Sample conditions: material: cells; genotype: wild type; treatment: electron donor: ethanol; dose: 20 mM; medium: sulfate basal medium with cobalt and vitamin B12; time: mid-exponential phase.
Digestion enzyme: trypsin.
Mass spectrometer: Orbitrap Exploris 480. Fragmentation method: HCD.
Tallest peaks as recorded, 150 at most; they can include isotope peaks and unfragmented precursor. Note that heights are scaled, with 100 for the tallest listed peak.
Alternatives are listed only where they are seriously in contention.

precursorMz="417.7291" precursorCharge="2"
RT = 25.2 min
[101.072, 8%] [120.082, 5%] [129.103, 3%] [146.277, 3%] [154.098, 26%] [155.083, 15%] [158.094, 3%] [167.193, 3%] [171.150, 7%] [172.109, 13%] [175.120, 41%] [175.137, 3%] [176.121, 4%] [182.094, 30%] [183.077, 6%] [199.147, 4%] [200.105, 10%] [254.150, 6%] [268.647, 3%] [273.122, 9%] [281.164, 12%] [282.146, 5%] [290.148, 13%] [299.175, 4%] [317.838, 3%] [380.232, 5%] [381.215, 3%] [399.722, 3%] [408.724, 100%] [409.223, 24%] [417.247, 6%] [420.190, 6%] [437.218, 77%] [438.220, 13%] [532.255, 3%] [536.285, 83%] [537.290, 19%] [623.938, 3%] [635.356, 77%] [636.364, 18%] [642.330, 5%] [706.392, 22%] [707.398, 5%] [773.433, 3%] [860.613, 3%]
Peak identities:
175.120 → y1 +R
290.148 → y2 +D
437.218 → y3 +F
536.285 → y4 +V
268.647 → y4++
635.356 → y5 +V
706.392 → y6 +A
200.105 → b2 +QA
299.175 → b3 +V
158.094 → y1-NH3
273.122 → y2-NH3
420.190 → y3-NH3
182.094 → b2-H2O
183.077 → b2-NH3
281.164 → b3-H2O
282.146 → b3-NH3
380.232 → b4-H2O
381.215 → b4-NH3
642.330 → b6-H2O
101.072 → a1
172.109 → a2
408.724 → parent-H2O++
171.150 → int VV-CO
199.147 → int VV
120.082 → imm F
176.121 → y1 13C
409.223 → parent-H2O++ 13C
438.220 → y3 13C
537.290 → y4 13C
636.364 → y5 13C
707.398 → y6 13C
Peptide call: QAVVFDR
ID confidence: 99%
Also possible: none
Modified residues: none | Theoretical neutral mass: 833.4396 Da | Precursor error: +4.9 ppm | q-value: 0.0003 | Measured neutral mass: 833.444 Da | Order not fixed by the main ion series: none